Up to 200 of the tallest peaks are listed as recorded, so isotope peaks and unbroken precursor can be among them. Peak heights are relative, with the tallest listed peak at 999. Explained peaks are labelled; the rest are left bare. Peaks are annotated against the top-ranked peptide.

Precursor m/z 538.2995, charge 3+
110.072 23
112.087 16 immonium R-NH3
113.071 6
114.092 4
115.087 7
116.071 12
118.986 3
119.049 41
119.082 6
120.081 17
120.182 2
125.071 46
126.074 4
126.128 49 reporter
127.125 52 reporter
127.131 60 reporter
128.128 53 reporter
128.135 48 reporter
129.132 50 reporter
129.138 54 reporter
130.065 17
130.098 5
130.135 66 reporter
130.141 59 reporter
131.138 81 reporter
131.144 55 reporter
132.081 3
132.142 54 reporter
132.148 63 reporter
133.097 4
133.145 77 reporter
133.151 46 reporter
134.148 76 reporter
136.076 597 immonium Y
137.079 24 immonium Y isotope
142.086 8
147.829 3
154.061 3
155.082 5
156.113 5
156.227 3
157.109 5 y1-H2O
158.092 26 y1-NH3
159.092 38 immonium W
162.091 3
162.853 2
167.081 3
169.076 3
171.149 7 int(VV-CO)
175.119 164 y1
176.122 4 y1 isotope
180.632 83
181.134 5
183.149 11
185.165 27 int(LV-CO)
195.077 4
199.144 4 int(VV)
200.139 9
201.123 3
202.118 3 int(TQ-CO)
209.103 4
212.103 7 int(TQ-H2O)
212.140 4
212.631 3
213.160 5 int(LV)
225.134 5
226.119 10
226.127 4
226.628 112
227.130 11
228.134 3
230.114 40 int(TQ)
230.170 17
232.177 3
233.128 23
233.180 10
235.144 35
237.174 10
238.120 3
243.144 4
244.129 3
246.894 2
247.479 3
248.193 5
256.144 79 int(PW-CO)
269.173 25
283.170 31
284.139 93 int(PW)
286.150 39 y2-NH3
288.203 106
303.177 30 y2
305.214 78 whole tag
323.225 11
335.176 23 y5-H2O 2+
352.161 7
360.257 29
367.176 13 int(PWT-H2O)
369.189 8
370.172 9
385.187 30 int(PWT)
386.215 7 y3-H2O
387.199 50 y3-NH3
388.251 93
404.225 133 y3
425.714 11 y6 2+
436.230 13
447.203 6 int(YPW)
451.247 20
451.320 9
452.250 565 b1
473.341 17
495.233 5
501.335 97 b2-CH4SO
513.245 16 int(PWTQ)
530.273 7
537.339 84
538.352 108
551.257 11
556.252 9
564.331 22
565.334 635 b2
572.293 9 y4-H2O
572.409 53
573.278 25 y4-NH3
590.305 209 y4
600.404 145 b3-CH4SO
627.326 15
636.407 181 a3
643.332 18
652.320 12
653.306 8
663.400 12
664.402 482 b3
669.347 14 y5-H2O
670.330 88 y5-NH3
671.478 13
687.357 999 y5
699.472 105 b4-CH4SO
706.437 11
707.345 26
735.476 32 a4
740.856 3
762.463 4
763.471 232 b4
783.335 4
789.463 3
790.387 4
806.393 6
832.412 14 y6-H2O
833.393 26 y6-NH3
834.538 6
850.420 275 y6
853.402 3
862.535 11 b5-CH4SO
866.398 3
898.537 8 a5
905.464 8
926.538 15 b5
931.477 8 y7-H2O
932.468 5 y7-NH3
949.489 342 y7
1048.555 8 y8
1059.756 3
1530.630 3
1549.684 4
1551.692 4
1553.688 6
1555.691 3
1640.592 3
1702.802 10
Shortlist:
* (+304.21)-M(+15.99)LVVYPWTQR - 99%
Theoretical neutral mass: 1611.8768 Da | Matched intensity: 82% | Protein match: Hemoglobin subunit beta-like (LOC103062685, A0A9F2RFP6) | Taxon: Python bivittatus | Neutral mass: 1611.877 Da

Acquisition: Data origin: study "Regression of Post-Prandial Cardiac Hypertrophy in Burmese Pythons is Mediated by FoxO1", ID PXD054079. organism=Python bivittatus. The study asks how post-prandial cardiac hypertrophy in Burmese pythons regresses during fasting after a meal. Python ventricular tissue from several feeding timepoints (2 pythons per timepoint, 2 preparations per ventricle) was profiled by TMT-based proteomics alongside transcriptomics, and FoxO1 function was tested in cultured cardiomyocytes treated with post-fed python plasma. Conditions of this sample: material: heart ventricle tissue; mixed: pooled feeding timepoints (TMT multiplex). Proteins were digested with trypsin. Acquisition was done on Q Exactive HF-X. Processing: isotope clusters collapsed and converted to charge 1; other peaks left as measured.